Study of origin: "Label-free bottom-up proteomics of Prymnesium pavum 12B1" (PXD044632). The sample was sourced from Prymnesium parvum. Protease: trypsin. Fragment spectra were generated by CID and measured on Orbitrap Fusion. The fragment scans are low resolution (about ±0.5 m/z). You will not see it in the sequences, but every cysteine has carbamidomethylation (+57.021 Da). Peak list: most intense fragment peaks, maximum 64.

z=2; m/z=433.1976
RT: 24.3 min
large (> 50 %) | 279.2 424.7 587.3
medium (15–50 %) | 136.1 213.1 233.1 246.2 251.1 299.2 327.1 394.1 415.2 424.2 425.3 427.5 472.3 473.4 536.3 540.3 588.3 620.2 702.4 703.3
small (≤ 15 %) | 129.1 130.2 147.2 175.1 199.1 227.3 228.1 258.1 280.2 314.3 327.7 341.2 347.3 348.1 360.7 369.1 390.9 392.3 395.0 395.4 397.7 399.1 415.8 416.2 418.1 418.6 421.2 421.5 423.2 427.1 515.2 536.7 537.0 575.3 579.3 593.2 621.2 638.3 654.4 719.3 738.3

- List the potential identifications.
  YDDPEVK
Reliability: 98%

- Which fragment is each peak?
  * 129.1 = y1-H2O
* 147.2 = y1
* 228.1 = y2-H2O
* 246.2 = y2
* 251.1 = a2
* 279.2 = b2
* 394.1 = b3
* 395.0 = b3+i
* 424.2 = parent-H2O(2+)
* 472.3 = y4
* 587.3 = y5
* 588.3 = y5+i
* 620.2 = b5
* 621.2 = b5+i
* 702.4 = y6
* 703.3 = y6+i
* 719.3 = b6